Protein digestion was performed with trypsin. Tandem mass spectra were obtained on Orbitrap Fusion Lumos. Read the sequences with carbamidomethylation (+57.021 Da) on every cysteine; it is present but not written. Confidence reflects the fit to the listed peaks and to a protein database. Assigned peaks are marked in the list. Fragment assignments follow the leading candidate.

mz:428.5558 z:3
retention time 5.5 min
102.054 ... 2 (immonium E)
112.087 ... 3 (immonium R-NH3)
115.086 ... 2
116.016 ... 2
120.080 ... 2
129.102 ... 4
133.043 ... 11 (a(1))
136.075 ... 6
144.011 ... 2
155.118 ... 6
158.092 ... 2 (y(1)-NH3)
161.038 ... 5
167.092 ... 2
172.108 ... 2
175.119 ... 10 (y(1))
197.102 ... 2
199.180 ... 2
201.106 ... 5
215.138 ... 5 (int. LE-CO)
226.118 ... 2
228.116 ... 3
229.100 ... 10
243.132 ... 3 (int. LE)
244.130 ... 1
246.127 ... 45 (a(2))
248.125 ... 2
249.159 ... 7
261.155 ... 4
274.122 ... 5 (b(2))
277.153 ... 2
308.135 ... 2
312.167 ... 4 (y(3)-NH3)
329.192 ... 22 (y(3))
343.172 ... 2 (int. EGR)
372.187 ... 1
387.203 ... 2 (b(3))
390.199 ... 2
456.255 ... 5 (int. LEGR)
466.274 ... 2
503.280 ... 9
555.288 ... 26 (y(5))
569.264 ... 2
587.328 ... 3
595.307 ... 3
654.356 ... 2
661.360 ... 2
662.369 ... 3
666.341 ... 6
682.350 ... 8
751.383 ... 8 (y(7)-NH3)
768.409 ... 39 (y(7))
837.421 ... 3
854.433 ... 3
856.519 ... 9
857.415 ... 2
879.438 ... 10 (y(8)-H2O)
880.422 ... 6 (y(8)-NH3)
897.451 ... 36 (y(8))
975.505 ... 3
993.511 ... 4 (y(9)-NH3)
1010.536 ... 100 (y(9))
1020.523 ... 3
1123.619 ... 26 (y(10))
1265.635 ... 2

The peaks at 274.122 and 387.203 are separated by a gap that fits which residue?
The step is 113.081; leucine or isoleucine (L/I) has residue mass 113.084 and matches it.

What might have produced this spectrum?
#1 CLLEGRPEPGR (prob. 0.99)

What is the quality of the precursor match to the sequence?
Calculated m/z 428.5557 implies an error of +0.3 ppm.

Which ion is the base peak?
What appears at m/z 1010.536 is y(9), namely the last 9 residues (LEGRPEPGR), charge 1+.

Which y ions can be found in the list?
y1, y3, y5, y7, y8, y9 and y10.

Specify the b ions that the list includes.
b2 and b3.